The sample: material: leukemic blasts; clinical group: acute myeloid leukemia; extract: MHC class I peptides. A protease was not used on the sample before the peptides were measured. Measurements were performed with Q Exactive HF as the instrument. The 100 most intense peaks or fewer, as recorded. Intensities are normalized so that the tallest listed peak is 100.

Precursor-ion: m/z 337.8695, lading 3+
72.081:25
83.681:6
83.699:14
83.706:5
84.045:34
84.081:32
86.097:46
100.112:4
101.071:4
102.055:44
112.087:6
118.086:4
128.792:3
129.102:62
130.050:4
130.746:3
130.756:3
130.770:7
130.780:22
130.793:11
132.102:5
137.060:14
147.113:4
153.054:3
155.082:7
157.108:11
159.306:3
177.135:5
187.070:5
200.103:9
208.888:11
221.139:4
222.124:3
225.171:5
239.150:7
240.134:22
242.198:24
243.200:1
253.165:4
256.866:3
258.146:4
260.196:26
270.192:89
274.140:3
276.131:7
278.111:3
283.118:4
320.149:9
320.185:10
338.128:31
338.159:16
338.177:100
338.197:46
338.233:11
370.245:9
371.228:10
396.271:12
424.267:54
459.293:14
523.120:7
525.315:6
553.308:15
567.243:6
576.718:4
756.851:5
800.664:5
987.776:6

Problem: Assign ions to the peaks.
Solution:
ion	m/z
y1	132.102
y2	260.196
y4	459.293
b2	270.192
b4	424.267
b5	553.308
y3-H2O	370.245
y3-NH3	371.228
b2-NH3	253.165
a2	242.198
a4	396.271
a5	525.315
E-H2O immonium	84.045
K-NH3 immonium	84.081
L/I immonium	86.097
Q immonium	101.071
E immonium	102.055
R-NH3 immonium	112.087
a2+i	243.200

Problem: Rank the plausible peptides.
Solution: RLPGEAQKI, firm